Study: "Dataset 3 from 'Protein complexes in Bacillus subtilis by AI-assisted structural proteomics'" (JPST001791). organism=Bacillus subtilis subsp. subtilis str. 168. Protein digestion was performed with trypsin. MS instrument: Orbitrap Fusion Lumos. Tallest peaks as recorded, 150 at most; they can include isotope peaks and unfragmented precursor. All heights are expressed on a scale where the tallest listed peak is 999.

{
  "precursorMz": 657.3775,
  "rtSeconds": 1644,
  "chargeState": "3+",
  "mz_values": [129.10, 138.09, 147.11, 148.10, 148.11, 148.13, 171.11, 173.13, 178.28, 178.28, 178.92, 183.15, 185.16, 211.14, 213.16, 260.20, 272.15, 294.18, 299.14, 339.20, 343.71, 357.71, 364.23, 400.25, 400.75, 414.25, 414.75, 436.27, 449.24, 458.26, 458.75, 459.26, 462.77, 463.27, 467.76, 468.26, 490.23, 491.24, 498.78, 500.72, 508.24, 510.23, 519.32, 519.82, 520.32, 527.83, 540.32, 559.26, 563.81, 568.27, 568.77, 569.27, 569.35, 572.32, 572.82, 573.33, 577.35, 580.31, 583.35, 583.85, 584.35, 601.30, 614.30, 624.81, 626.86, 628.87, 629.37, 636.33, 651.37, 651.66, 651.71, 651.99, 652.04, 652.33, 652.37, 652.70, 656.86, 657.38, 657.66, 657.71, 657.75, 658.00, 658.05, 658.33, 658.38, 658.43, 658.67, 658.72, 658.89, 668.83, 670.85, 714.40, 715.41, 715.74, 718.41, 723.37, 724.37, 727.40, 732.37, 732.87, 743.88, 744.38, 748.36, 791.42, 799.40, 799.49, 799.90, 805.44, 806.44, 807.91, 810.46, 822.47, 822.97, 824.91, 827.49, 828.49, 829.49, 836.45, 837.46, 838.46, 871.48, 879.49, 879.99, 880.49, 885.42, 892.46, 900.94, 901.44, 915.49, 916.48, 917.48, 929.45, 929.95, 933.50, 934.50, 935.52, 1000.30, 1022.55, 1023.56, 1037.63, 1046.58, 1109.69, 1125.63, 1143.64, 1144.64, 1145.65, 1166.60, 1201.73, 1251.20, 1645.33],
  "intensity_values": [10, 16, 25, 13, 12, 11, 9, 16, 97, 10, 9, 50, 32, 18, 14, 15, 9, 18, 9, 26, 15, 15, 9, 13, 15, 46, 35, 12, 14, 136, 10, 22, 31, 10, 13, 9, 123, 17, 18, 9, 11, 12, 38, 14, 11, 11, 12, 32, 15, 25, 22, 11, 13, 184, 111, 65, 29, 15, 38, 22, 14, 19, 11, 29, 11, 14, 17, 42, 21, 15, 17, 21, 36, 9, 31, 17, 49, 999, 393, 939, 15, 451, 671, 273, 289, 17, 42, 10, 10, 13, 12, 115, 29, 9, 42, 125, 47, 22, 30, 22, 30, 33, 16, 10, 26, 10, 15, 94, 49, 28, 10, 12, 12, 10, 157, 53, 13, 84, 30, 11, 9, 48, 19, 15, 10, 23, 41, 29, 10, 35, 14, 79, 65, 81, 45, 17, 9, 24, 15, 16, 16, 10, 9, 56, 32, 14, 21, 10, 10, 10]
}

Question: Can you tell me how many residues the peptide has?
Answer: 18 residues long.

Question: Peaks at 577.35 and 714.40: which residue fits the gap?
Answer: Measured gap 137.05 versus residue mass 137.06: a match to histidine (H).

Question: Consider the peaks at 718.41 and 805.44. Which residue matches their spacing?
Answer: For a gap of 87.03, the match is serine (S), with residue mass 87.03.

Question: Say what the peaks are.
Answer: y1-H2O 129.10; y1 147.11; IP-CO internal 183.15; a2 185.16; IP internal 211.14; b2 213.16; y2 260.20; PIQ internal 339.20; b6^2 357.71; LHI internal 364.23; b7^2 414.25; b7^2 iso1 414.75; b8^2 462.77; b8^2 iso1 463.27; b9^2 519.32; b9^2 iso1 519.82; b9^2 iso2 520.32; y11-NH3^2 563.81; y11^2 572.32; y11^2 iso1 572.82; y11^2 iso2 573.33; b5 577.35; b10^2 583.35; b10^2 iso1 583.85; b10^2 iso2 584.35; b11^2 626.86; y12^2 628.87; y12^2 iso1 629.37; prec-H2O^3 651.37; prec-H2O^3 iso1 651.71; prec-H2O^3 iso2 652.04; prec-H2O^3 iso3 652.37; prec^3 657.38; prec^3 iso1 657.71; prec^3 iso2 658.05; prec^3 iso3 658.38; b6 714.40; b6 iso1 715.41; y7 718.41; a7 799.49; y8 805.44; y8 iso1 806.44; b7-NH3 810.46; y15^2 822.47; y15^2 iso1 822.97; b7 827.49; b7 iso1 828.49; b7 iso2 829.49; y16^2 879.49; y16^2 iso1 879.99; y16^2 iso2 880.49; y9-H2O 915.49; y9-NH3 916.48; y9-NH3 iso1 917.48; y9 933.50; y9 iso1 934.50; b9 1037.63; y10 1046.58; y11-H2O 1125.63; y11 1143.64; y11 iso1 1144.64; y11 iso2 1145.65

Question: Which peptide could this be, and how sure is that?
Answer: IVNHLHIPIQSGSNTVLK
Estimated confidence: 99%